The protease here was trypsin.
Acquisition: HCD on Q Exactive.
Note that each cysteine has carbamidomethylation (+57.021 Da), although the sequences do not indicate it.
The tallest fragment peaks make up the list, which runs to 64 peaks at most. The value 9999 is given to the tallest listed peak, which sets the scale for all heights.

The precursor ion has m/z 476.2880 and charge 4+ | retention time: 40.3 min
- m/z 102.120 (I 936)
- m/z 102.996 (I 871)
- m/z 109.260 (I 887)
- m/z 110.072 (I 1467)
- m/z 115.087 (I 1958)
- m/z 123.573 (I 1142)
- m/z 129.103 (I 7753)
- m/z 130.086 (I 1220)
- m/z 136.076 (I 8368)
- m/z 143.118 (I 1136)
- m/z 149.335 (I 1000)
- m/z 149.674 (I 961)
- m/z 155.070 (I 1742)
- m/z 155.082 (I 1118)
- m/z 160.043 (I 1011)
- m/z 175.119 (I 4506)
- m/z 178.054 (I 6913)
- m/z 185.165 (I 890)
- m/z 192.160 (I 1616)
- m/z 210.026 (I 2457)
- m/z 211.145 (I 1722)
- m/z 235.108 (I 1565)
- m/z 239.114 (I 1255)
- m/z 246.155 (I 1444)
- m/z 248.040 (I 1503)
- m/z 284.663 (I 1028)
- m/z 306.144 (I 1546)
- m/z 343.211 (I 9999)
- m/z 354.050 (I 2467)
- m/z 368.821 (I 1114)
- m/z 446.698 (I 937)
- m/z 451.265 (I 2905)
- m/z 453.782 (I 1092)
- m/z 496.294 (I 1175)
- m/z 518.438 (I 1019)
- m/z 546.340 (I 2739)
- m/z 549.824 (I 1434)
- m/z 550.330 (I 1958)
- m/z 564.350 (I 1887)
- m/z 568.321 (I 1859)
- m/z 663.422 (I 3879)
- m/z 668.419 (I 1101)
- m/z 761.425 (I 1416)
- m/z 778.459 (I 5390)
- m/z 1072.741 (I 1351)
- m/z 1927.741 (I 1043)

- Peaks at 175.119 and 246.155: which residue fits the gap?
  Observed 71.036, residue mass 71.037, matched to alanine (A).

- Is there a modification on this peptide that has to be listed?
  Negative.

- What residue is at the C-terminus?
  Arginine, i.e. R.

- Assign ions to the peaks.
    175.119 y1
  246.155 y2
  343.211 y3
  568.321 y5
  284.663 y5^2
  778.459 y7
  453.782 y8^2
  451.265 b4
  564.350 b5
  663.422 b6
  761.425 y7-NH3
  546.340 b5-H2O
  185.165 a2
  211.145 int(PL)
  235.108 int(YA)
  239.114 int(HT)
  110.072 Imm-H
  136.076 Imm-Y

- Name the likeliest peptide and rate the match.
  VIHTLVYAVKPLPQPAR
Confidence: probable

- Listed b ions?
  b4, b5 and b6.

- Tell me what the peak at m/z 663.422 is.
  m/z 663.422 is assigned as b6, that is, the first 6 residues (VIHTLV), charge 1+.

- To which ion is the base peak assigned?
  m/z: 343.211 | Ion: y3 | Description: the last 3 residues (PAR), charge 1+